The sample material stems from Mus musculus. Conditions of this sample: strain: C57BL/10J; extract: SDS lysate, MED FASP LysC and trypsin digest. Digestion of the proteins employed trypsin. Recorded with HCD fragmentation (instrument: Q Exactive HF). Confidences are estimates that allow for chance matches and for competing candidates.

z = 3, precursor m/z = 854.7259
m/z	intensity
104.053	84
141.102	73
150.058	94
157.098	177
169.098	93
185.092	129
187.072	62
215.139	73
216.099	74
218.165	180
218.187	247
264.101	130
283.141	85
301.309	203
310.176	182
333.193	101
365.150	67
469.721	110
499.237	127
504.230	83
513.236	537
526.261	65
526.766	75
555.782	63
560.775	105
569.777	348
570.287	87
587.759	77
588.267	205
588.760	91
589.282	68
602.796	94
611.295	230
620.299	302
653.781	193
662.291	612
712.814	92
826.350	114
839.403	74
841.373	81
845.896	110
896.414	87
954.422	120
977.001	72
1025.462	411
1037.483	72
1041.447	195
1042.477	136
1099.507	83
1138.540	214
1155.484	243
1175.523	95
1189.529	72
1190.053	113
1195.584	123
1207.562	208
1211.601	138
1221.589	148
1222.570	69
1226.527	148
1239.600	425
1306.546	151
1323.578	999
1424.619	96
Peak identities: 1323.578: y12, 662.291: y12^2+, 513.236: b10^2+, 1239.600: b12, 1025.462: b10, 569.777: b11^2+, 620.299: b12^2+, 1155.484: y10, 611.295: b12-18^2+, 1138.540: b11, 1041.447: y9, 653.781: y12-17^2+, 157.098: a2, 1306.546: y12-17, 1226.527: y11, 1221.589: b12-18, 1211.601: a12, 264.101: y2, 185.092: b2, 954.422: y8, 826.350: y7, 560.775: b11-18^2+, 1424.619: y13, 150.058: y1, 169.098: PA internal, 712.814: y13^2+, 896.414: b9, 283.141: PAN internal, 104.053: Imm-M, 1099.507: b21^2+, 504.230: b10-18^2+, 839.403: b8, 216.099: SQ internal, 215.139: LT internal, 141.102: PA-28 internal, 1189.529: y22^2+, 1222.570: b12-17, 365.150: y3, 187.072: EG internal
Putative IDs:
1. SPPREGSQGELTPANSQSRMSTNM - 0.99
Molecular formula: C101H168N34O40S2 | Calculated monoisotopic mass: 2561.1598 Da | Matched intensity: 71% | Cleavages seen: 14 of 23